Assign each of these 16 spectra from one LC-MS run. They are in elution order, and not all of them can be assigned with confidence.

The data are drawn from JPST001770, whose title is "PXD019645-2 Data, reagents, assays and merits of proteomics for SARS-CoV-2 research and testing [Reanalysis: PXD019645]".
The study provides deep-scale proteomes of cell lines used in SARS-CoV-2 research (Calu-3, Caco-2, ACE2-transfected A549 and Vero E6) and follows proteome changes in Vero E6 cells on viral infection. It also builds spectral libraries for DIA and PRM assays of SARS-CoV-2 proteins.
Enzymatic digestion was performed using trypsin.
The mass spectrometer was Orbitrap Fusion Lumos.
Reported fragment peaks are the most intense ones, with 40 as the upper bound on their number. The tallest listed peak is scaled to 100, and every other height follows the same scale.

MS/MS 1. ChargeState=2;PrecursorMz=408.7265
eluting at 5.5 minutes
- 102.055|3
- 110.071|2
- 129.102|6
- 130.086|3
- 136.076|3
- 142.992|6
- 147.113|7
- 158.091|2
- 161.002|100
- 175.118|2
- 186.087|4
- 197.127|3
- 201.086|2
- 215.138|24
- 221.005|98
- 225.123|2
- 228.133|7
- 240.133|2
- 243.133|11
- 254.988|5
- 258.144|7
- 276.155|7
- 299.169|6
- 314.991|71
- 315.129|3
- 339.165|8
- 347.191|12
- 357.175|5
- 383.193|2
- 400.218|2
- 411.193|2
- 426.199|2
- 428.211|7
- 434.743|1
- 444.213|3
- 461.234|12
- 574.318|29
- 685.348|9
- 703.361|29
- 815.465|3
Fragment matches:
- 147.113: y1
- 276.155: y2
- 347.191: y3
- 461.234: y4
- 574.318: y5
- 703.361: y6
- 243.133: b2
- 129.102: y1-H2O
- 130.086: y1-NH3
- 258.144: y2-H2O
- 685.348: y6-H2O
- 225.123: b2-H2O
- 215.138: a2
- 299.169: internal-LNA
- 315.129: internal-NAE
- 339.165: internal-ELN-H2O
- 357.175: internal-ELN
- 428.211: internal-ELNA
- 102.055: Imm-E
Assignment: IELNAEK, probability 0.80 / LELNAEK, probability 0.20
Neutral mass: 815.438 Da

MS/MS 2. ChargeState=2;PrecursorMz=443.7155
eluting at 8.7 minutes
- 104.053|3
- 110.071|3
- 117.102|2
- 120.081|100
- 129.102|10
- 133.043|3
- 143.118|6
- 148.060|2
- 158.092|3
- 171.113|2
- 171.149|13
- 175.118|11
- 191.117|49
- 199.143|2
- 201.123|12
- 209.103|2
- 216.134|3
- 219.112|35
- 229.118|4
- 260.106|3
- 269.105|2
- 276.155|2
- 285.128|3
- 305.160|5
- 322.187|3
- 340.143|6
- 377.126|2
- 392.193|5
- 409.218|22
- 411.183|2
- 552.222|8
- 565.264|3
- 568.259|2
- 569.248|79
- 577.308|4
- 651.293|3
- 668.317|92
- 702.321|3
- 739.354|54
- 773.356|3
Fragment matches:
- 175.118: y1
- 322.187: y2
- 409.218: y3
- 569.248: y4
- 285.128: y4^2
- 668.317: y5
- 739.354: y6
- 219.112: b2
- 158.092: y1-NH3
- 305.160: y2-NH3
- 392.193: y3-NH3
- 552.222: y4-NH3
- 651.293: y5-NH3
- 191.117: a2
- 143.118: internal-AV-CO
- 171.113: internal-AV
- 260.106: internal-VC[+57.0215]
- 120.081: Imm-F
- 133.043: Imm-C(cam)
Assignment: FAVC[+57.0215]SFR, probability 0.99
Neutral mass: 885.416 Da; Residues the ladder does not order: none

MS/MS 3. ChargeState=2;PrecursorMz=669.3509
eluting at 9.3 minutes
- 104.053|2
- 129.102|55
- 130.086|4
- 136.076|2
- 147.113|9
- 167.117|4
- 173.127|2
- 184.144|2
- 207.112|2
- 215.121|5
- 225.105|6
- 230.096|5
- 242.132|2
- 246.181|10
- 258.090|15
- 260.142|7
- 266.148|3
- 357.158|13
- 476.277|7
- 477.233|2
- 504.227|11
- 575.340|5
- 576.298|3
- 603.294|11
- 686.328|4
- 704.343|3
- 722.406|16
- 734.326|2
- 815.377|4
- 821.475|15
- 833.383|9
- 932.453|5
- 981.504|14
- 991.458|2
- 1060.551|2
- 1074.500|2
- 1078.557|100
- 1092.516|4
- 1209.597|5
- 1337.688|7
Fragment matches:
- 147.113: y1
- 246.181: y2
- 575.340: y5
- 722.406: y6
- 821.475: y7
- 981.504: y8
- 1078.557: y9
- 1209.597: y10
- 260.142: b2
- 1092.516: b9
- 129.102: y1-H2O
- 130.086: y1-NH3
- 1060.551: y9-H2O
- 242.132: b2-H2O
- 1074.500: b9-H2O
- 1337.688: p
- 230.096: internal-PC[+57.0215]-CO
- 258.090: internal-PC[+57.0215]
- 357.158: internal-PC[+57.0215]V
- 477.233: internal-FVTE
- 504.227: internal-PC[+57.0215]VF
- 603.294: internal-PC[+57.0215]VFV
- 704.343: internal-PC[+57.0215]VFVT
- 104.053: Imm-M
Assignment: KMPC[+57.0215]VFVTEVK, probability 0.99
Neutral mass: 1336.687 Da; Residues the ladder does not order: V7-E9

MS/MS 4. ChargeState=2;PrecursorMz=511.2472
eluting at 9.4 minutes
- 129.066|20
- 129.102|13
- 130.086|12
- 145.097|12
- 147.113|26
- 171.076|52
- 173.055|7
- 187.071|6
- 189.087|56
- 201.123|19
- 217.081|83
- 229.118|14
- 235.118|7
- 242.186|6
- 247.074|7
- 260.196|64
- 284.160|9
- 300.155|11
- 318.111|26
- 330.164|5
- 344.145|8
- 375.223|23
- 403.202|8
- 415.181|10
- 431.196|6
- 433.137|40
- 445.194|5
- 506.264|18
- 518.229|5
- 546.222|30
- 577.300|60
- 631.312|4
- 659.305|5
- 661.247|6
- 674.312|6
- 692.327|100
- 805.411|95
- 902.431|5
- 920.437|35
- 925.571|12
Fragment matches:
- 147.113: y1
- 260.196: y2
- 375.223: y3
- 506.264: y4
- 577.300: y5
- 692.327: y6
- 805.411: y7
- 920.437: y8
- 217.081: b2
- 330.164: b3
- 445.194: b4
- 129.102: y1-H2O
- 130.086: y1-NH3
- 242.186: y2-H2O
- 674.312: y6-H2O
- 902.431: y8-H2O
- 189.087: a2
- 187.071: internal-DA
- 201.123: internal-DL-CO
- 229.118: internal-DL
- 247.074: internal-MD
- 300.155: internal-LDA
- 318.111: internal-DAM
- 344.145: internal-DLD
- 415.181: internal-DLDA
- 431.196: internal-LDAM
- 433.137: internal-DAMD
Assignment: TDLDAMDIK, probability 0.99
Neutral mass: 1020.480 Da; Residues the ladder does not order: none

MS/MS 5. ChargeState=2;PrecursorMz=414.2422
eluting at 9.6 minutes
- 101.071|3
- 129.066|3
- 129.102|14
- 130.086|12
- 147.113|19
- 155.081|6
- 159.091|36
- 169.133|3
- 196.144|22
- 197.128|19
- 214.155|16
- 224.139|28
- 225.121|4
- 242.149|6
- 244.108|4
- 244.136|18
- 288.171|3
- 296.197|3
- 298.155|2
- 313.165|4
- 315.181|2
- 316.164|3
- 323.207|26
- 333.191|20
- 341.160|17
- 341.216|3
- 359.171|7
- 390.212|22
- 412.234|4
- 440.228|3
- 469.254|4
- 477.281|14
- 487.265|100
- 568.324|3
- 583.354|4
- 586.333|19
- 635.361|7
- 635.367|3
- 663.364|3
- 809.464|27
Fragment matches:
- 147.113: y1
- 333.191: y2
- 390.212: y3
- 487.265: y4
- 244.136: y4^2
- 586.333: y5
- 242.149: b2
- 341.216: b3
- 129.102: y1-H2O
- 130.086: y1-NH3
- 315.181: y2-H2O
- 316.164: y2-NH3
- 469.254: y4-H2O
- 224.139: b2-H2O
- 225.121: b2-NH3
- 323.207: b3-H2O
- 477.281: b5-H2O
- 663.364: b6-H2O
- 101.071: a1
- 214.155: a2
- 155.081: internal-PG
- 169.133: internal-VP-CO
- 197.128: internal-VP
- 244.108: internal-GW
- 341.160: internal-PGW
- 440.228: internal-VPGW
- 159.091: Imm-W
Assignment: QLVPGWK, probability 0.99
Neutral mass: 826.470 Da; Residues the ladder does not order: Q1-L2

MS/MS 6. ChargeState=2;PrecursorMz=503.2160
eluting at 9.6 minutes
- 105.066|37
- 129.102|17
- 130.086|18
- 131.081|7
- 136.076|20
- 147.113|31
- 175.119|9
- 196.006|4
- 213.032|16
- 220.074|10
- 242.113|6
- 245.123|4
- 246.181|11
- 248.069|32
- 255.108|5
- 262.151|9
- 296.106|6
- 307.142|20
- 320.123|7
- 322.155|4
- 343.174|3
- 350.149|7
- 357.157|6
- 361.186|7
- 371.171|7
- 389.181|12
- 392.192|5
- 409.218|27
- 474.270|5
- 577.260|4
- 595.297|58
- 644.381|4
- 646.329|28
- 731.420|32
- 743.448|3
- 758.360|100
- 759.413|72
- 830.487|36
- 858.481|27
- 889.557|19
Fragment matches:
- 175.119: y1
- 262.151: y2
- 409.218: y3
- 595.297: y4
- 758.360: y5
- 248.069: b2
- 245.123: y2-NH3
- 392.192: y3-NH3
- 371.171: y5-NH3^2
- 220.074: a2
- 136.076: Imm-Y
Assignment: SC[+57.0215]YWFSR, probability 0.99
Neutral mass: 1004.417 Da; Residues the ladder does not order: S1-C2
Likely co-fragmented peptide: DRFLGGLVK/2 at m/z 502.80, with y1 147.113, y2 246.181, b6 646.329, b7 759.413, b8 858.481, y8 889.557

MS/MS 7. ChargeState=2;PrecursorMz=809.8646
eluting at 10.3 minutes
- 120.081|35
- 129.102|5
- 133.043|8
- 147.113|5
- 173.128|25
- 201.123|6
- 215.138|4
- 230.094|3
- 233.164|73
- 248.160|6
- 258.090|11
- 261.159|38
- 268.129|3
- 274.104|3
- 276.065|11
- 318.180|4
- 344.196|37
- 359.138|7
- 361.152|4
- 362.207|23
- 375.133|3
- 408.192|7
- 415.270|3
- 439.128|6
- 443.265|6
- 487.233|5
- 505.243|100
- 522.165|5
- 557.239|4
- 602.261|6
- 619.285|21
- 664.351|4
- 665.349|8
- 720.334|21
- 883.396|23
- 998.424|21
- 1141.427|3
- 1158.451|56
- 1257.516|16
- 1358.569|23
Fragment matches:
- 147.113: y1
- 248.160: y2
- 408.192: y3
- 505.243: y4
- 619.285: y5
- 720.334: y6
- 883.396: y7
- 998.424: y8
- 1158.451: y9
- 1257.516: y10
- 1358.569: y11
- 261.159: b2
- 362.207: b3
- 129.102: y1-H2O
- 487.233: y4-H2O
- 602.261: y5-NH3
- 1141.427: y9-NH3
- 344.196: b3-H2O
- 443.265: b4-H2O
- 233.164: a2
- 173.128: internal-TV-CO
- 201.123: internal-TV
- 215.138: internal-IT
- 230.094: internal-PC[+57.0215]-CO
- 258.090: internal-PC[+57.0215]
- 276.065: internal-C[+57.0215]D
- 359.138: internal-PC[+57.0215]T
- 361.152: internal-TVC[+57.0215]
- 375.133: internal-VC[+57.0215]D
- 439.128: internal-C[+57.0215]DY
- 120.081: Imm-F
- 133.043: Imm-C(cam)
Assignment: FITVC[+57.0215]DYTNPC[+57.0215]TK, probability 0.99
Neutral mass: 1617.715 Da; Residues the ladder does not order: F1-I2

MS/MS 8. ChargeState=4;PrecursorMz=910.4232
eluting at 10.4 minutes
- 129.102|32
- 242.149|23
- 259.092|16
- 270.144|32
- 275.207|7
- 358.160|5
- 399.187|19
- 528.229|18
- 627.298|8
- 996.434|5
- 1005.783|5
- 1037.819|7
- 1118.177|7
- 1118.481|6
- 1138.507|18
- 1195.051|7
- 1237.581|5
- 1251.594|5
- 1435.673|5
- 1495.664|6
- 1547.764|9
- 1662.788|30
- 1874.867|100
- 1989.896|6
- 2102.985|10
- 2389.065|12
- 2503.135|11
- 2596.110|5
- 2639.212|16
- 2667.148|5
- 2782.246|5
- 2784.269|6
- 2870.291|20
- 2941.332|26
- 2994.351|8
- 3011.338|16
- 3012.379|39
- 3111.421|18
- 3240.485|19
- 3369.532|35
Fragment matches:
- 275.207: y2
- 1547.764: y15
- 1662.788: y16
- 1874.867: y18
- 1989.896: y19
- 2102.985: y20
- 2389.065: y23
- 2639.212: y25
- 2870.291: y28
- 2941.332: y29
- 3012.379: y30
- 3111.421: y31
- 1037.819: y31^3
- 3240.485: y32
- 3369.532: y33
- 270.144: b3
- 399.187: b4
- 528.229: b5
- 627.298: b6
- 129.102: y1-H2O
- 2994.351: y30-H2O
- 242.149: a3
- 259.092: internal-EE
- 358.160: internal-VEE
Assignment: [+42.0106]-AGVEEVAASGSHLNGDLDPDDREEGAASTAEEAAKK, probability 0.90
Neutral mass: 3637.664 Da; Residues the ladder does not order: A1-V3, S9-S11, H12-L13, N14-D16, P19-D20, R22-A34

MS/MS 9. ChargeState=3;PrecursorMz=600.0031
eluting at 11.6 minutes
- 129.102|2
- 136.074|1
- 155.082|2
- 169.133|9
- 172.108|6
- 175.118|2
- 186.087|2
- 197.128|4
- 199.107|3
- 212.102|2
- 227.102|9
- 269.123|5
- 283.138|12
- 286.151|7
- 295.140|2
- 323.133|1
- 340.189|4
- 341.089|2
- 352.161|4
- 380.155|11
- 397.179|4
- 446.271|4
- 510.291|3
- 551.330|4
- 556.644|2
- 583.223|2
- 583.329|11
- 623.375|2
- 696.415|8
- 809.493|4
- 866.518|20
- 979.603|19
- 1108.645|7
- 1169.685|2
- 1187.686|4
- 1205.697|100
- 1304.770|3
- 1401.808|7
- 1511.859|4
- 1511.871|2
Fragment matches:
- 175.118: y1
- 446.271: y4
- 583.329: y5
- 696.415: y6
- 809.493: y7
- 866.518: y8
- 979.603: y9
- 1108.645: y10
- 1205.697: y11
- 1304.770: y12
- 1401.808: y13
- 212.102: b3
- 269.123: b4
- 397.179: b5
- 1187.686: y11-H2O
- 1511.871: y14-H2O
- 380.155: b5-NH3
- 155.082: internal-GP
- 169.133: internal-PV-CO
- 186.087: internal-GQ
- 197.128: internal-PV
- 199.107: internal-PE-CO
- 227.102: internal-PE
- 283.138: internal-PGQ
- 510.291: internal-PEIGL
- 623.375: internal-PEIGLL
Assignment: GGPGQPVPEIGLLHTVAR, probability 0.99
Neutral mass: 1796.987 Da; Residues the ladder does not order: G1-P3, T15-A17

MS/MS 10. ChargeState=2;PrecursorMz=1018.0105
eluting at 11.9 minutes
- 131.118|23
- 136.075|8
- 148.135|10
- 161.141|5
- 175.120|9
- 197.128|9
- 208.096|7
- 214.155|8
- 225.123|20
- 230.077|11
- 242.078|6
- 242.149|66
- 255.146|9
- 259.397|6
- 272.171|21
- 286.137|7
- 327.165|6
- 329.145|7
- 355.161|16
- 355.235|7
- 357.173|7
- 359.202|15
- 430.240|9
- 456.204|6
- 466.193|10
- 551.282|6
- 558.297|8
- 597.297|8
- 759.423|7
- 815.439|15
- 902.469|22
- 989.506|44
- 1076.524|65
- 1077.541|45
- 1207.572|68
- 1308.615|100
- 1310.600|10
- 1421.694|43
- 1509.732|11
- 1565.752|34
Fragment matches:
- 175.120: y1
- 272.171: y2
- 359.202: y3
- 430.240: y4
- 558.297: y5
- 815.439: y8
- 902.469: y9
- 989.506: y10
- 1076.524: y11
- 1207.572: y12
- 1308.615: y13
- 1421.694: y14
- 1565.752: y16
- 242.149: b2
- 355.235: b3
- 255.146: y2-NH3
- 225.123: b2-NH3
- 597.297: b6-NH3
- 214.155: a2
- 286.137: internal-LDG
Assignment: LQLDGSLTMSSSGSLQASPR, probability 0.99
Neutral mass: 2034.006 Da; Residues the ladder does not order: L1-Q2, G5-S6, G13-L15

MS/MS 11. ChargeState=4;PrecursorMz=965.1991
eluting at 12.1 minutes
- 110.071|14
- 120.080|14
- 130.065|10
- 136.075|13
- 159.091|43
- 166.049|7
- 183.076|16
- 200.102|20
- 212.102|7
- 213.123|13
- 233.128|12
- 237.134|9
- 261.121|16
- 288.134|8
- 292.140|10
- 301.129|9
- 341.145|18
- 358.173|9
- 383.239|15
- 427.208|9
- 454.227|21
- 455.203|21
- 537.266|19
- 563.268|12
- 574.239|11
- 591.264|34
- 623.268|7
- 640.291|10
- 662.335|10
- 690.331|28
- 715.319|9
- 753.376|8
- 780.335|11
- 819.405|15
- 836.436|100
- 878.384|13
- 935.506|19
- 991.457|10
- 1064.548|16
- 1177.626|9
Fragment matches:
- 383.239: y3
- 836.436: y7
- 935.506: y8
- 1064.548: y9
- 1177.626: y10
- 200.102: b2
- 358.173: b4
- 819.405: y7-NH3
- 183.076: b2-NH3
- 341.145: b4-NH3
- 212.102: internal-PN
- 233.128: internal-PY-CO
- 237.134: internal-HV
- 261.121: internal-PY
- 288.134: internal-TW
- 292.140: internal-PGH
- 301.129: internal-HY
- 455.203: internal-YPGH
- 537.266: internal-PPNID
- 591.264: internal-PNNQH
- 690.331: internal-PNNQHV
- 715.319: internal-PYYPGH
- 110.071: Imm-H
- 120.080: Imm-F
- 136.075: Imm-Y
- 159.091: Imm-W
Assignment: AQGTFNSPYYPGHYPPNIDC[+57.0215]TWNIEVPNNQHVK, probability 0.60
Neutral mass: 3856.767 Da

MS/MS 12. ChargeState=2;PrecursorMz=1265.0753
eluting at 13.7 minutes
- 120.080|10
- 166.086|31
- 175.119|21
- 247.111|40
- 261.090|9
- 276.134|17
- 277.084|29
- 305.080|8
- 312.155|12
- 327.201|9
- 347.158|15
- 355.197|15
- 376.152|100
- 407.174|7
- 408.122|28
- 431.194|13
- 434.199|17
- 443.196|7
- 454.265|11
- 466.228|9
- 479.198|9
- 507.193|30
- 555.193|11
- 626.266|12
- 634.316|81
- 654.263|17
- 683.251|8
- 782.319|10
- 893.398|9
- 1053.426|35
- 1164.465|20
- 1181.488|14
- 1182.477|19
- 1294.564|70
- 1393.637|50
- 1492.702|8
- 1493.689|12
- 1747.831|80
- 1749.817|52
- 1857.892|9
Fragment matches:
- 175.119: y1
- 434.199: y4
- 634.316: y6
- 893.398: y9
- 1053.426: y10
- 1181.488: y11
- 1294.564: y12
- 1393.637: y13
- 1492.702: y14
- 1747.831: y17
- 247.111: b2
- 376.152: b3
- 507.193: b4
- 654.263: b5
- 782.319: b6
- 1164.465: y11-NH3
- 1857.892: y18-H2O
- 312.155: b3-CH4SO
- 443.196: b4-CH4SO
- 479.198: a4
- 626.266: a5
- 261.090: internal-EM
- 276.134: internal-FQ
- 277.084: internal-M[+15.9949]E
- 355.197: internal-PSAV
- 407.174: internal-MFQ
- 454.265: internal-PSAVV
- 555.193: internal-M[+15.9949]EMF
- 120.080: Imm-F
Assignment: VM[+15.9949]EMFQPSAVVLQC[+57.0215]GSDSLSGDR, probability 0.99
Neutral mass: 2528.136 Da; Residues the ladder does not order: V1-M2, P7-A9, G15-D17, S18-L19, S20-D22

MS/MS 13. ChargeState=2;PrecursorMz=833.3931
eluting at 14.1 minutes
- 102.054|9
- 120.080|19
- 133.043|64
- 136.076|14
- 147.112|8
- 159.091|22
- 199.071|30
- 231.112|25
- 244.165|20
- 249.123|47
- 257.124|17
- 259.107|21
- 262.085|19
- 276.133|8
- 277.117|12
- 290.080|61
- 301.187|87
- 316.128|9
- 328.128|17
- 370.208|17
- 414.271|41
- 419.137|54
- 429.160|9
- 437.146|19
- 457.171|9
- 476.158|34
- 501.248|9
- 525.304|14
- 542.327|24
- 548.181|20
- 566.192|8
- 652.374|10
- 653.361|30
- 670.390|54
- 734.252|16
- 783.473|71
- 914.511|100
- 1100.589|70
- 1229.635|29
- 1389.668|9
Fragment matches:
- 147.112: y1
- 244.165: y2
- 301.187: y3
- 414.271: y4
- 542.327: y5
- 670.390: y6
- 783.473: y7
- 914.511: y8
- 1100.589: y9
- 1229.635: y10
- 1389.668: y11
- 277.117: b2
- 437.146: b3
- 566.192: b4
- 525.304: y5-NH3
- 653.361: y6-NH3
- 259.107: b2-H2O
- 419.137: b3-H2O
- 548.181: b4-H2O
- 734.252: b5-H2O
- 102.054: a1
- 249.123: a2
- 257.124: internal-QQ
- 262.085: internal-C[+57.0215]E-CO
- 290.080: internal-C[+57.0215]E
- 316.128: internal-EW
- 370.208: internal-IQQ
- 476.158: internal-C[+57.0215]EW
- 501.248: internal-MIQQ
- 120.080: Imm-F
- 133.043: Imm-C(cam)
- 159.091: Imm-W
Assignment: EFC[+57.0215]EWMIQQIGPK, probability 0.99
Neutral mass: 1664.772 Da; Residues the ladder does not order: E1-F2

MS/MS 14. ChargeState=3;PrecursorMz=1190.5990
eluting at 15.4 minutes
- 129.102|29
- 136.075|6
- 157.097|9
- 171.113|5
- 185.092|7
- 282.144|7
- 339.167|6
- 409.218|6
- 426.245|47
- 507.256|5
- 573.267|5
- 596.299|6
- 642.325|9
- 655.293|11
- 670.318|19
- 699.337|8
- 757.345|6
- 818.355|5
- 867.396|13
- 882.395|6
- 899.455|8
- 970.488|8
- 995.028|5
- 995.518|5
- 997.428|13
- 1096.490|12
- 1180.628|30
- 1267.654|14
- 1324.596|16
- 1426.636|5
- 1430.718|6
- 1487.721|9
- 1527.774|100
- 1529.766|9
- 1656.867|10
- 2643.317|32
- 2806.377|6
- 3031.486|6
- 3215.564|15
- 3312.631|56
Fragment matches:
- 426.245: y4
- 699.337: y7
- 899.455: y9
- 970.488: y10
- 1180.628: y12
- 1267.654: y13
- 1430.718: y14
- 1527.774: y15
- 995.028: y19^2
- 2643.317: y25
- 2806.377: y26
- 1487.721: y28^2
- 3031.486: y29
- 3215.564: y31
- 3312.631: y32
- 171.113: b2
- 596.299: b7
- 409.218: y4-NH3
- 157.097: internal-SP-CO
- 185.092: internal-SP
- 282.144: internal-SPP
- 339.167: internal-PPSG
- 507.256: internal-PPSGPA
- 573.267: internal-PSGPAY
- 655.293: internal-PDDVLD
- 136.075: Imm-Y
Assignment: VASPPSGPAYPDDVLDYGLKPYSPLASLSGEPPGR, probability 0.90
Neutral mass: 3568.775 Da; Residues the ladder does not order: V1-A2, P5-S6, P8-A9, P11-D16, Y17-K20, P24-L25, S27-L28, S29-E31, P32-R35

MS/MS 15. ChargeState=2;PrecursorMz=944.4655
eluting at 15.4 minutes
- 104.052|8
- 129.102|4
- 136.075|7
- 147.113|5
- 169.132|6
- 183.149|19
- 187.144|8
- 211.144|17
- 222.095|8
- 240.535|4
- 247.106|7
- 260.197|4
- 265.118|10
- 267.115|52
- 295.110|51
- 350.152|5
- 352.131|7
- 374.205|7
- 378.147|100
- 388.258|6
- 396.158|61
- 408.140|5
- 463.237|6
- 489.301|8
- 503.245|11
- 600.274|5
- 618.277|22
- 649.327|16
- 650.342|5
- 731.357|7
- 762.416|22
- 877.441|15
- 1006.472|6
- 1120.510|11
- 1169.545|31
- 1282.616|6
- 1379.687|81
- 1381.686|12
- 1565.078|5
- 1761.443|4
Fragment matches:
- 147.113: y1
- 260.197: y2
- 388.258: y4
- 489.301: y5
- 649.327: y6
- 762.416: y7
- 877.441: y8
- 1006.472: y9
- 1169.545: y10
- 1282.616: y11
- 1379.687: y12
- 295.110: b2
- 396.158: b3
- 129.102: y1-H2O
- 378.147: b3-H2O
- 267.115: a2
- 183.149: internal-IP-CO
- 211.144: internal-IP
- 247.106: internal-YT-H2O
- 265.118: internal-YT
- 374.205: internal-PLY
- 408.140: internal-YED
- 503.245: internal-PLYE
- 618.277: internal-PLYED
- 731.357: internal-PLYEDL
- 104.052: Imm-M
- 136.075: Imm-Y
Assignment: MYTIPLYEDLC[+57.0215]TGALK, probability 0.99
Neutral mass: 1886.916 Da; Residues the ladder does not order: M1-Y2, G13-A14

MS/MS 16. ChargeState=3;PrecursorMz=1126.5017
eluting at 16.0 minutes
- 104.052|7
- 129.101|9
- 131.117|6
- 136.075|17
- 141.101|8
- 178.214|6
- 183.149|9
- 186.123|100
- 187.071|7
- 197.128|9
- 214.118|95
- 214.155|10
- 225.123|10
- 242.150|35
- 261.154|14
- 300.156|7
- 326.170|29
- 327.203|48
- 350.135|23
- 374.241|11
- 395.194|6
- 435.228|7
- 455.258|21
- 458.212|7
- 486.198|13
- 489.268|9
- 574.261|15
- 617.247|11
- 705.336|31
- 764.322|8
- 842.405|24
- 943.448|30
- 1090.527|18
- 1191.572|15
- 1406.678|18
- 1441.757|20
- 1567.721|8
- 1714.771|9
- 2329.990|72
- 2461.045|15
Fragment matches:
- 261.154: y2
- 374.241: y3
- 489.268: y4
- 705.336: y6
- 842.405: y7
- 943.448: y8
- 1090.527: y9
- 1191.572: y10
- 1406.678: y12
- 2329.990: y19
- 2461.045: y20
- 214.118: b2
- 327.203: b3
- 455.258: b4
- 129.101: y1-H2O
- 186.123: a2
- 187.071: internal-EG
- 214.155: internal-IQ-CO
- 242.150: internal-IQ
- 300.156: internal-IEG
- 326.170: internal-PLD
- 350.135: internal-EGY
- 617.247: internal-PLDC[+57.0215]M
- 104.052: Imm-M
- 136.075: Imm-Y
Assignment: NVIQIEGYMPLDC[+57.0215]MFC[+57.0215]SQTFTHSEDLNK, probability 0.99
Neutral mass: 3376.483 Da; Residues the ladder does not order: N1-V2, I5-Y8, P10-C16, S17-Q18, S23-E24, N27-K28